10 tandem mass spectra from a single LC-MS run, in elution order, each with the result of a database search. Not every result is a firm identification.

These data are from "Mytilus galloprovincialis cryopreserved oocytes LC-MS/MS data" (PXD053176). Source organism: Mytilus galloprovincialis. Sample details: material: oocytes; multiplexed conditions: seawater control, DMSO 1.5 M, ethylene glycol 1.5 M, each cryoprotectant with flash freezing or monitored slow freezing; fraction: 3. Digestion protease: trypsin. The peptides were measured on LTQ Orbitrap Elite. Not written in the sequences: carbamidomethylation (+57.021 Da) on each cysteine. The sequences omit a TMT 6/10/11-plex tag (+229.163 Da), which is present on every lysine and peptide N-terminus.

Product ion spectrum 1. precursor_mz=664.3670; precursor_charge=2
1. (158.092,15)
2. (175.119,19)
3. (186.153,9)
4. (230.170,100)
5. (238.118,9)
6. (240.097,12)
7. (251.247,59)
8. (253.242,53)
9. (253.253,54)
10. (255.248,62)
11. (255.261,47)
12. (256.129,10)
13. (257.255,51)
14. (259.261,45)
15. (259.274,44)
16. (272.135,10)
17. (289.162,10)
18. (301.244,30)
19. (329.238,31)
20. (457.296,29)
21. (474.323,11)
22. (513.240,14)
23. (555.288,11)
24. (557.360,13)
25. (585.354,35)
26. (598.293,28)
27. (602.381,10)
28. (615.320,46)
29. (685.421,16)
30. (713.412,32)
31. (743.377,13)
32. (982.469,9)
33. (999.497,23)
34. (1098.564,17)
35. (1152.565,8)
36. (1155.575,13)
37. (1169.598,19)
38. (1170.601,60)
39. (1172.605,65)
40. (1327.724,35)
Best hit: VQQQPGTAGGR - 99%
Molecular formula: C52[13C]4H95N18[15N]O18; Matched intensity: 44%; Bonds covered: 6 of 10; Residues the ladder does not order: P5-A8
Ion assignments:
- y1, 175.119
- y3, 289.162
- y7, 615.320
- y8, 743.377
- y10, 999.497
- b1, 329.238
- b2, 457.296
- b3, 585.354
- b4, 713.412
- y1-NH3, 158.092
- y3-NH3, 272.135
- y7-NH3, 598.293
- y10-NH3, 982.469
- a1, 301.244
- a3, 557.360
- a4, 685.421
- prec, 1327.724
- internal-PGT-H2O, 238.118
- internal-PGT, 256.129
- intact tag, 230.170

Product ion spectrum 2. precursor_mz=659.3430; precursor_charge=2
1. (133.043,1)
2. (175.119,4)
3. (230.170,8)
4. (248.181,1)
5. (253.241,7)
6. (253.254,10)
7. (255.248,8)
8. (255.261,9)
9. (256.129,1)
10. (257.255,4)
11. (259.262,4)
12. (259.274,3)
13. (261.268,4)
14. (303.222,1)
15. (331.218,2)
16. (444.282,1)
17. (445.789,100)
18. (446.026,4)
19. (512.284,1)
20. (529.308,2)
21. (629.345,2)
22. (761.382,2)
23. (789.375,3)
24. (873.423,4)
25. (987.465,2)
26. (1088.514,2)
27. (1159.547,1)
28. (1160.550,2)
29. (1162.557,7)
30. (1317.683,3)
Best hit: TNPSCPASVR - 90%
Molecular formula: C51[13C]4H93N16[15N]O18S; Matched intensity: 17%; Bonds covered: 5 of 9; Residues the ladder does not order: P3-S4, P6-V9
Ion assignments:
- y1, 175.119
- y5, 529.308
- y8, 873.423
- y9, 987.465
- b1, 331.218
- b4, 629.345
- b5, 789.375
- y5-NH3, 512.284
- a1, 303.222
- a5, 761.382
- prec, 1317.683
- immonium C(cam), 133.043
- intact tag, 230.170

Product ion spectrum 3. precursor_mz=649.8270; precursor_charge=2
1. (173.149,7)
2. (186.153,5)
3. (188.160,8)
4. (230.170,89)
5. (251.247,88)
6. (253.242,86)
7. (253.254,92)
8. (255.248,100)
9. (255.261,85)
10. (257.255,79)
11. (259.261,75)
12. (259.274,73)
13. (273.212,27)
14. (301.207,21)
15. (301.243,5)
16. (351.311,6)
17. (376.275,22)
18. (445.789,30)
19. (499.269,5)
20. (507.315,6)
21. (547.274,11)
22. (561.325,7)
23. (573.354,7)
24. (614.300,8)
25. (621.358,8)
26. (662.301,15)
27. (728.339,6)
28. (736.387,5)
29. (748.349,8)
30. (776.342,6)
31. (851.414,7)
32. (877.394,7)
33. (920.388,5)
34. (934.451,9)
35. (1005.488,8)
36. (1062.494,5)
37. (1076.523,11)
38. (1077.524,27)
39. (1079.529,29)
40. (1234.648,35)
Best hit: AM[Oxidation]DDNMK - 70%; else AMDDNM[Oxidation]K - 20%
These differ only in where the modification sits.
Ion assignments, assuming the first:
- y1, 376.275
- y2, 507.315
- y3, 621.358
- y4, 736.387
- y5, 851.414
- b1, 301.207
- y6-CH4SO, 934.451
- b3-CH4SO, 499.269
- b4-CH4SO, 614.300
- b5-CH4SO, 728.339
- a1, 273.212
- intact tag, 230.170

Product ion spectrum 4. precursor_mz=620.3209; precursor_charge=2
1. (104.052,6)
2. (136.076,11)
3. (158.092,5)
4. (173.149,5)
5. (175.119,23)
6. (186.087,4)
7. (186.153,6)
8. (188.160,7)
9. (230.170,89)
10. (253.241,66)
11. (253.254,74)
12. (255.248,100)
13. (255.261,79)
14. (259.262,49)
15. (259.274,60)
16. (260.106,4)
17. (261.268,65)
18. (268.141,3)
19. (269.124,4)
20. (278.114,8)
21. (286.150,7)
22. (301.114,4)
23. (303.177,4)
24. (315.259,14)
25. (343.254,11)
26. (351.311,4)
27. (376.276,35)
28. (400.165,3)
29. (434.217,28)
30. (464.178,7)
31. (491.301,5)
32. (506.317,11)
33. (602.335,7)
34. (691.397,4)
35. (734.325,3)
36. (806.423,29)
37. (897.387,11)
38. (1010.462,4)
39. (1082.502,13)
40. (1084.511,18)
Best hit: IYNADMQR - 99%
Molecular formula: C50[13C]4H87N14[15N]O16S; Matched intensity: 29%; Bonds covered: 6 of 7; Residues the ladder does not order: N3-A4
Ion assignments:
- y1, 175.119
- y2, 303.177
- y3, 434.217
- y6, 734.325
- y7, 897.387
- b1, 343.254
- b2, 506.317
- b4, 691.397
- b5, 806.423
- y1-NH3, 158.092
- y2-NH3, 286.150
- a1, 315.259
- immonium M, 104.052
- immonium Y, 136.076
- intact tag, 230.170

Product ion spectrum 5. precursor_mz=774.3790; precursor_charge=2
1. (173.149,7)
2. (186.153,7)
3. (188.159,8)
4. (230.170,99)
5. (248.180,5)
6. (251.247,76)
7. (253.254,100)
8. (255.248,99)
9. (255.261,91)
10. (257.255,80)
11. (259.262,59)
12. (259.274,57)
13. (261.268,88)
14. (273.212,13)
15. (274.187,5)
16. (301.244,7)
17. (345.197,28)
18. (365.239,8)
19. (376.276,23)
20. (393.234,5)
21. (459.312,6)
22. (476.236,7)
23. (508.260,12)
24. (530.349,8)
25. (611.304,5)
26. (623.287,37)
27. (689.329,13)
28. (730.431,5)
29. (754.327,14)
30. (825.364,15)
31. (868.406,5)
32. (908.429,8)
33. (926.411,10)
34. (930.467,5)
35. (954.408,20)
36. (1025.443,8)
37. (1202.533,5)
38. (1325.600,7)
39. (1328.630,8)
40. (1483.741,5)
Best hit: YDDMAEAM[Oxidation]K - 90%
Molecular formula: C60[13C]8H108N12[15N]2O22S2; Matched intensity: 25%; Bonds covered: 8 of 8; Residues the ladder does not order: none
Ion assignments:
- y1, 376.276
- b1, 393.234
- b2, 508.260
- b3, 623.287
- b4, 754.327
- b5, 825.364
- b6, 954.408
- b7, 1025.443
- y2-CH4SO, 459.312
- y3-CH4SO, 530.349
- y5-CH4SO, 730.431
- a1, 365.239
- a6, 926.411
- intact tag, 230.170

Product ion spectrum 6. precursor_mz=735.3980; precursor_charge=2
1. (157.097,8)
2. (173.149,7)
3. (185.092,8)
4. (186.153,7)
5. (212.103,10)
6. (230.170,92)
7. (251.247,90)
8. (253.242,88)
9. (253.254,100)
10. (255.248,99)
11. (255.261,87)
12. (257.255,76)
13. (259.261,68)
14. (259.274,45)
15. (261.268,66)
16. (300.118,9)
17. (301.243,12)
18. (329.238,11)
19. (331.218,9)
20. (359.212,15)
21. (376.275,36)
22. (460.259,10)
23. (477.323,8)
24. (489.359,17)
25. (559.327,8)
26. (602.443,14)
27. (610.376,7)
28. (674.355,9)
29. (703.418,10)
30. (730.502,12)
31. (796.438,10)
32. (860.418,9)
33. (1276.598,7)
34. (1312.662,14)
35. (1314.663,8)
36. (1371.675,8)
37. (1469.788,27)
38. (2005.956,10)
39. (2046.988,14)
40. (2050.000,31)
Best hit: VTEDGEFSK - 90%
Molecular formula: C59[13C]8H106N12[15N]2O22; Matched intensity: 19%; Bonds covered: 5 of 8; Residues the ladder does not order: T2-E3, G5-E6, F7-S8
Ion assignments:
- y1, 376.275
- y3, 610.376
- y5, 796.438
- b1, 329.238
- b3, 559.327
- b4, 674.355
- b6, 860.418
- a1, 301.243
- prec, 1469.788
- intact tag, 230.170

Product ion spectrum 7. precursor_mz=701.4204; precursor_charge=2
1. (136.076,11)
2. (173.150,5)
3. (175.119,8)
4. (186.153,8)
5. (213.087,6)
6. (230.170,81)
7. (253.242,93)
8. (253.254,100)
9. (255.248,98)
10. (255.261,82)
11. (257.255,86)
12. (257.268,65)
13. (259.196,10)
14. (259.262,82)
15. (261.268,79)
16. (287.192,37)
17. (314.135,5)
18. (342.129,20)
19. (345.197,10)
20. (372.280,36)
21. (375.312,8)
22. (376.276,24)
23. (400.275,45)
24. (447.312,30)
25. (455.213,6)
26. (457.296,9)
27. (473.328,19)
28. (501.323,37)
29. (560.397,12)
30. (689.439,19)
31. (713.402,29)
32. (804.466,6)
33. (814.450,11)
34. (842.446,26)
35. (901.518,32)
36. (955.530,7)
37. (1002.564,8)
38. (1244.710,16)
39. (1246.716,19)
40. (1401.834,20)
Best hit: GLTPDEIAK - 99%
Molecular formula: C57[13C]8H110N12[15N]2O19; Matched intensity: 40%; Bonds covered: 8 of 8; Residues the ladder does not order: none
Ion assignments:
- y1, 376.276
- y2, 447.312
- y3, 560.397
- y4, 689.439
- y5, 804.466
- y6, 901.518
- y7, 1002.564
- b1, 287.192
- b2, 400.275
- b3, 501.323
- b5, 713.402
- b6, 842.446
- b7, 955.530
- a1, 259.196
- a2, 372.280
- a3, 473.328
- a6, 814.450
- prec, 1401.834
- internal-TPD, 314.135
- internal-PDE, 342.129
- internal-PDEI, 455.213
- intact tag, 230.170

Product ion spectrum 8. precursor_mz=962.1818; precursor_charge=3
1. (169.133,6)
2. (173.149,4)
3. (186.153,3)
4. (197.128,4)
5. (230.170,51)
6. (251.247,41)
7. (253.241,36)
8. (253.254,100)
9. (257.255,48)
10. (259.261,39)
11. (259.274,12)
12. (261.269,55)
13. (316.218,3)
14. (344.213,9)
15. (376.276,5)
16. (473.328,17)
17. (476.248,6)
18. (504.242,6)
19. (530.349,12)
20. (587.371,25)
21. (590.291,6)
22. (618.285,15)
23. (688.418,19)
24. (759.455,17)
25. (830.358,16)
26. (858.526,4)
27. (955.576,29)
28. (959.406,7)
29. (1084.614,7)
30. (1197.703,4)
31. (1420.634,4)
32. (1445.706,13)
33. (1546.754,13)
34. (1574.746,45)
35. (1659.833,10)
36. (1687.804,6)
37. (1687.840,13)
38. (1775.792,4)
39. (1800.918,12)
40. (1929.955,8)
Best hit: NCNPDEKEEIIEPVATGGPK - 99%
Molecular formula: C116[13C]12H209N28[15N]3O41S; Matched intensity: 52%; Bonds covered: 17 of 19; Residues the ladder does not order: P4-D5, K7-E8
Ion assignments:
- y1, 376.276
- y2, 473.328
- y3, 530.349
- y4, 587.371
- y5, 688.418
- y6, 759.455
- y7, 858.526
- y8, 955.576
- y9, 1084.614
- y10, 1197.703
- b1, 344.213
- b2, 504.242
- b3, 618.285
- b5, 830.358
- b6, 959.406
- b8, 1445.706
- b9, 1574.746
- b10, 1687.840
- b11, 1800.918
- b12, 1929.955
- a1, 316.218
- a2, 476.248
- a3, 590.291
- a9, 1546.754
- a10, 1659.833
- internal-PV-CO, 169.133
- internal-PV, 197.128
- intact tag, 230.170

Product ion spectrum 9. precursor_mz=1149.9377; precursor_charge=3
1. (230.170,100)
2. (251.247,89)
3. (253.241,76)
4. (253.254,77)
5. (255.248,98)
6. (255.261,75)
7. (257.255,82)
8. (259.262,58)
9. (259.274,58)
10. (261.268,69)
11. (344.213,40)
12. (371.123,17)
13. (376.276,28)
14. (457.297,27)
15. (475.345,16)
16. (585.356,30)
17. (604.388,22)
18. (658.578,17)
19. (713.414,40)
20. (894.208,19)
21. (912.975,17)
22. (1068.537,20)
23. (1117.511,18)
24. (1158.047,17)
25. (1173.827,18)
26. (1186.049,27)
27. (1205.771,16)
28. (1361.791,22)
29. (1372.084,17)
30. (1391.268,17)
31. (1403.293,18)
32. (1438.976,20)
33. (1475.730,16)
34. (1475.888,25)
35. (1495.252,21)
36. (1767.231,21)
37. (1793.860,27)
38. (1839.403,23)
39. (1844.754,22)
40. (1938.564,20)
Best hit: NLQQCEDNNTGIQTQLDAVKDEVK - 90%
Molecular formula: C136[13C]12H246N37[15N]3O51S; Matched intensity: 24%; Bonds covered: 9 of 23; Residues the ladder does not order: C5-D7, N8-L16, D17-D21
Ion assignments:
- y1, 376.276
- y2, 475.345
- y3, 604.388
- y8, 1361.791
- b1, 344.213
- b2, 457.297
- b3, 585.356
- b4, 713.414
- b7, 1117.511
- intact tag, 230.170

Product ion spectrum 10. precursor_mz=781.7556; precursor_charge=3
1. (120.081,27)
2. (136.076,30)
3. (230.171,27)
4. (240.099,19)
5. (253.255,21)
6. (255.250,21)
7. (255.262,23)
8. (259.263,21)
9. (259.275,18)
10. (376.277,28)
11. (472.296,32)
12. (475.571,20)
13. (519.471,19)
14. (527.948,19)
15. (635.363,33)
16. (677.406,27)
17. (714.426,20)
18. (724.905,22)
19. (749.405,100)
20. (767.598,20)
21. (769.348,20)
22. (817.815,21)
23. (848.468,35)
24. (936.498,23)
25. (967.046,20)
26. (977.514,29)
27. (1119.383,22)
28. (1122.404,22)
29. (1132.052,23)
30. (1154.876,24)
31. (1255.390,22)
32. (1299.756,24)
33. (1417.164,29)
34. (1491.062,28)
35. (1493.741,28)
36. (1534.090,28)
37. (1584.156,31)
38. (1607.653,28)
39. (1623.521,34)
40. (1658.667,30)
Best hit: IEYNVEQAVDYIETAK - 90%
Molecular formula: C100[13C]8H169N21[15N]2O34; Matched intensity: 34%; Bonds covered: 7 of 15; Residues the ladder does not order: I1-E2, Q7-I12, E13-A15
Ion assignments:
- y1, 376.277
- y4, 677.406
- y14²⁺, 936.498
- b2, 472.296
- b3, 635.363
- b4, 749.405
- b5, 848.468
- b6, 977.514
- immonium Y, 136.076
- intact tag, 230.171